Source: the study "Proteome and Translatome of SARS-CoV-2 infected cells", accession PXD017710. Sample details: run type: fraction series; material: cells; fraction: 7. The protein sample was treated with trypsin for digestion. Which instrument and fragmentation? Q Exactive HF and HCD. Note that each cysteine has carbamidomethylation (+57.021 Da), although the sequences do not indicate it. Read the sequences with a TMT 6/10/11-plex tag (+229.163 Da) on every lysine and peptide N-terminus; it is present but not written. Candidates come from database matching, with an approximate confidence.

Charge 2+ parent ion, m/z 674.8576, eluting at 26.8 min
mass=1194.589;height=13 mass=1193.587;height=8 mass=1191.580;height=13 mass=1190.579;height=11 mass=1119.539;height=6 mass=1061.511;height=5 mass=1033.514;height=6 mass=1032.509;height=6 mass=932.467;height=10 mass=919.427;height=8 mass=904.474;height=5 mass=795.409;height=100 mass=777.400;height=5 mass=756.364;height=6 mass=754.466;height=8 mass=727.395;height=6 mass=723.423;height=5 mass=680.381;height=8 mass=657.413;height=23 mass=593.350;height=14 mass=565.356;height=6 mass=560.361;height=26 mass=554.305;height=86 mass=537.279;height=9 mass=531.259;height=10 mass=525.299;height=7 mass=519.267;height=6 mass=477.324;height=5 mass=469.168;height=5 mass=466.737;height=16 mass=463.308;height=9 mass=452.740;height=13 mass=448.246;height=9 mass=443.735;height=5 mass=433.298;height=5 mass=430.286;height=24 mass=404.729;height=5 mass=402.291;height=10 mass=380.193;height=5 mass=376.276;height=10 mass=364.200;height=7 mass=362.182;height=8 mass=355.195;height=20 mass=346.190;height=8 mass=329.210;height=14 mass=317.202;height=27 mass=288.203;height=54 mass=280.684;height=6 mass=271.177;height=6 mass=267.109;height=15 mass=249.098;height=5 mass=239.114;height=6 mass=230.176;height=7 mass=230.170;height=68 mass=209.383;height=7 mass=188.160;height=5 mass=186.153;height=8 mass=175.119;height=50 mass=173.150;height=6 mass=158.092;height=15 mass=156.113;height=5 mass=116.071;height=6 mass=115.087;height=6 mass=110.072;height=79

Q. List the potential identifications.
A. SLYSDHELR (prob. 0.99)

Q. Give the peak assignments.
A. 175.119 = y1; 288.203 = y2; 554.305 = y4; 756.364 = y6; 919.427 = y7; 1032.509 = y8; 317.202 = b1; 430.286 = b2; 593.350 = b3; 680.381 = b4; 795.409 = b5; 932.467 = b6; 466.737 = b6(2+); 1061.511 = b7; 531.259 = b7(2+); 158.092 = y1-17; 271.177 = y2-17; 537.279 = y4-17; 777.400 = b5-18; 402.291 = a2; 565.356 = a3; 904.474 = a6; 1033.514 = a7; 239.114 = int HE-28; 249.098 = int HE-18; 267.109 = int HE; 362.182 = int HEL-18; 380.193 = int HEL; 469.168 = int SDHE; 110.072 = imm H; 230.170 = intact tag
Likely co-fragmented peptide: GTHTTVSQVQPPPSK (3+), giving 376.276 = y1; 463.308 = y2; 525.299 = b3; 560.361 = y3; 657.413 = y4; 727.395 = b5; 754.466 = y5